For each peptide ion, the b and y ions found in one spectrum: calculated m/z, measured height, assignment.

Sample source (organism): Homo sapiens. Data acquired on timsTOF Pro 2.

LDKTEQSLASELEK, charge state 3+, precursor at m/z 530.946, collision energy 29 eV
276.155: 38 = y(2)
518.282: 42 = y(4)
605.314: 53 = y(5)
658.341: 49 = b(12)++
676.351: 100 = y(6)
681.859: 58 = y(12)++
715.362: 29 = b(6)
739.373: 67 = y(13)++
802.394: 35 = b(7)
876.467: 25 = y(8)
915.478: 35 = b(8)

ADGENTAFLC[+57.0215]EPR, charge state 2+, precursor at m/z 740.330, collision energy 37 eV
244.093: 52 = b(3)
272.172: 35 = y(2)
373.135: 25 = b(4)
401.214: 29 = y(3)
487.178: 74 = b(5)
561.245: 63 = y(4)
588.226: 45 = b(6)
659.263: 43 = b(7)
674.329: 100 = y(5)
806.332: 19 = b(8)
821.397: 66 = y(6)
892.435: 91 = y(7)
919.416: 19 = b(9)
993.482: 17 = y(8)
1079.446: 17 = b(10)
1107.525: 16 = y(9)
1236.568: 15 = y(10)

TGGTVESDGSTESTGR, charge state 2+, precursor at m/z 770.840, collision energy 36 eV
232.140: 100 = y(2)
420.220: 86 = y(4)
545.257: 71 = b(6)
549.263: 58 = y(5)
650.310: 43 = y(6)
794.364: 60 = y(8)
909.391: 65 = y(9)
996.423: 38 = y(10)
1125.465: 30 = y(11)

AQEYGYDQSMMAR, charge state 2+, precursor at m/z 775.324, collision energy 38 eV
246.156: 73 = y(2)
329.146: 88 = b(3)
377.197: 65 = y(3)
492.209: 66 = b(4)
508.237: 62 = y(4)
549.230: 89 = b(5)
595.269: 94 = y(5)
712.294: 91 = b(6)
723.328: 72 = y(6)
827.321: 100 = b(7)
838.355: 28 = y(7)
1001.418: 67 = y(8)
1042.411: 46 = b(9)
1058.439: 71 = y(9)
1221.503: 66 = y(10)
1350.545: 21 = y(11)

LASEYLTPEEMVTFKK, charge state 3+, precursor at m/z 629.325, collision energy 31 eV
272.160: 51 = b(3)
523.324: 47 = y(4)
554.789: 51 = y(9)++
564.266: 43 = b(5)
605.313: 100 = y(10)++
622.392: 40 = y(5)
661.855: 100 = y(11)++
743.387: 51 = y(12)++
753.433: 31 = y(6)
778.398: 54 = b(7)
807.908: 54 = y(13)++
851.424: 51 = y(14)++
882.475: 43 = y(7)
886.942: 26 = y(15)++
1011.518: 44 = y(8)
1108.571: 38 = y(9)
1209.618: 25 = y(10)
1322.702: 38 = y(11)

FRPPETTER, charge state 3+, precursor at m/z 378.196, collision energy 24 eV
304.177: 44 = b(2)
314.166: 93 = b(5)++
401.230: 32 = b(3)
415.214: 100 = b(7)++
493.257: 80 = y(8)++
506.257: 44 = y(4)
627.325: 34 = b(5)
732.352: 49 = y(6)

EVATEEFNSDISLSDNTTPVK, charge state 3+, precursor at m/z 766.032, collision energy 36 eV
343.234: 100 = y(3)
659.288: 75 = b(6)
659.372: 64 = y(6)
774.399: 53 = y(7)
806.357: 68 = b(7)
861.431: 66 = y(8)
920.400: 43 = b(8)
1034.490: 37 = y(19)++
1061.547: 73 = y(10)
1122.459: 97 = b(10)

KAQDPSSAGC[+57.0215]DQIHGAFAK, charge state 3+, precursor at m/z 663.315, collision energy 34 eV
328.198: 24 = b(3)
365.218: 94 = y(3)
443.225: 34 = b(4)
602.282: 100 = y(11)++
627.310: 12 = b(6)
630.336: 69 = y(6)
714.342: 60 = b(7)
743.420: 70 = y(7)
773.359: 68 = y(15)++
785.379: 65 = b(8)
842.400: 46 = b(9)
885.897: 51 = b(17)++
930.421: 54 = y(18)++
986.505: 21 = y(9)
1203.557: 58 = y(11)